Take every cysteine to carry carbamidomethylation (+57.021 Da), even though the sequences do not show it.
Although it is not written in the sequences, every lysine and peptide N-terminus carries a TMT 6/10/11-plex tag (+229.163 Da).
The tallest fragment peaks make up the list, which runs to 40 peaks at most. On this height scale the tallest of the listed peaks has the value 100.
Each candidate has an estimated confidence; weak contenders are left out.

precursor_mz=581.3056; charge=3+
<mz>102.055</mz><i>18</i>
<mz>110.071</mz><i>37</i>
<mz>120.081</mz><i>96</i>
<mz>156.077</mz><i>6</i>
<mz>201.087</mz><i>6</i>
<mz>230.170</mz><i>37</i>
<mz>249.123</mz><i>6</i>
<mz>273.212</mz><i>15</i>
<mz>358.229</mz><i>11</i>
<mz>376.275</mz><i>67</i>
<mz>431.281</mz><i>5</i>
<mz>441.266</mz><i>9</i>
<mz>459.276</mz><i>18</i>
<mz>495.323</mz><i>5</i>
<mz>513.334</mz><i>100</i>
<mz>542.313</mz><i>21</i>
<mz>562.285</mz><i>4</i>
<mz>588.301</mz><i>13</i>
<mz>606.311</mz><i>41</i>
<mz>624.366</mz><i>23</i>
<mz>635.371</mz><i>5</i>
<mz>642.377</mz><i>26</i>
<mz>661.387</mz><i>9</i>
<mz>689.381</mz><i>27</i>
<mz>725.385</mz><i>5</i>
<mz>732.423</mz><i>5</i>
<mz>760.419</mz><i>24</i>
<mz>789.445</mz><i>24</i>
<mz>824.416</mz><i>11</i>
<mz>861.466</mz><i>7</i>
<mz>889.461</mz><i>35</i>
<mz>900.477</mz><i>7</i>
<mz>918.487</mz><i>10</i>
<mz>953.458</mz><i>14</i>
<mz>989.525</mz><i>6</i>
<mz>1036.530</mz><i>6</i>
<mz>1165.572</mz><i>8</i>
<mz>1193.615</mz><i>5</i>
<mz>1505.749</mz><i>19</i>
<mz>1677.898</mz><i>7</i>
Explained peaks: immonium E 102.055 | immonium H 110.071 | immonium F 120.081 | int AE 201.087 | intact tag 230.170 | b1 358.229 | y1 376.275 | a2 431.281 | b2-H2O 441.266 | b2 459.276 | y2-H2O 495.323 | y2 513.334 | b3-CH4SO 542.313 | b3-H2O 588.301 | b3 606.311 | y3-H2O 624.366 | y3 642.377 | b4-CH4SO 689.381 | b5-CH4SO 760.419 | y4 789.445 | b5 824.416 | b6-CH4SO 889.461 | y5-H2O 900.477 | y5 918.487 | b6 953.458 | y6 989.525 | b7-CH4SO 1036.530 | b8-CH4SO 1165.572
Top hit: QTM[Oxidation]FAEFEHK (99%)
Mods: oxidation on M3 | Molecular formula: C73[13C]8H122N16[15N]2O22S | Matched intensity: 88% | Bonds covered: 9 of 9 | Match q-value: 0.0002 | Organism: Staphylococcus aureus

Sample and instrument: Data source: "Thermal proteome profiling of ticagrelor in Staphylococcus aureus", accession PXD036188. The analysed material came from Staphylococcus aureus. Conditions of this sample: tmt mix: ticagrelor doses and temperatures (2D thermal proteome profiling). Proteolysis: trypsin. MS instrument: Q Exactive.